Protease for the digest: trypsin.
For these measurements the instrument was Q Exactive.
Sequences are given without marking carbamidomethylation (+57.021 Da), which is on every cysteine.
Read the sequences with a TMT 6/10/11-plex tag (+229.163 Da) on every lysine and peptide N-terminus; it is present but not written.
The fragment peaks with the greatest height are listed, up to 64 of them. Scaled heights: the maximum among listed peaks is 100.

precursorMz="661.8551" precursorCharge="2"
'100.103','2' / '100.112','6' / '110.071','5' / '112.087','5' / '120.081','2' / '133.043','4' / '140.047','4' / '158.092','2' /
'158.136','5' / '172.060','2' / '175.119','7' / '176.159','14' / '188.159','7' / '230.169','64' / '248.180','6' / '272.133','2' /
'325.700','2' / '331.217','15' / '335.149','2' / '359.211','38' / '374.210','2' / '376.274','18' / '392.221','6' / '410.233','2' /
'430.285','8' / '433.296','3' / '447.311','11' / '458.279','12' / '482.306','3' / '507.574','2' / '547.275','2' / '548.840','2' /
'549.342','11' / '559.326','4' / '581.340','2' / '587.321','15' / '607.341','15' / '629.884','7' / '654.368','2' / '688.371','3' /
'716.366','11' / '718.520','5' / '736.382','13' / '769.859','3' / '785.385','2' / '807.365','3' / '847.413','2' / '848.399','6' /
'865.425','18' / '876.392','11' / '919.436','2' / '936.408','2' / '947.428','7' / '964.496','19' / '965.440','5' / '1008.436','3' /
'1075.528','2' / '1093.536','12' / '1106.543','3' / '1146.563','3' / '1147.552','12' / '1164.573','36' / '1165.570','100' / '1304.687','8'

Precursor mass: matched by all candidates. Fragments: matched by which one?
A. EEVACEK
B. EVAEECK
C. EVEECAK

C, peptide EVEECAK. b and y ions that find a matching peak: 6 for A, 6 for B and 12 for C.

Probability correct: 99%
Fragment assignments: imm(C(cam)) 133.043, tag ion 230.169, a1 331.217, b1 359.211, y1 376.274, a2 430.285, y2 447.311, b2 458.279, a3 559.326, b3 587.321, y3 607.341, a4 688.371, b4 716.366, y4 736.382, y5-H2O 847.413, y5-NH3 848.399, y5 865.425, b5 876.392, a6 919.436, b6 947.428, y6 964.496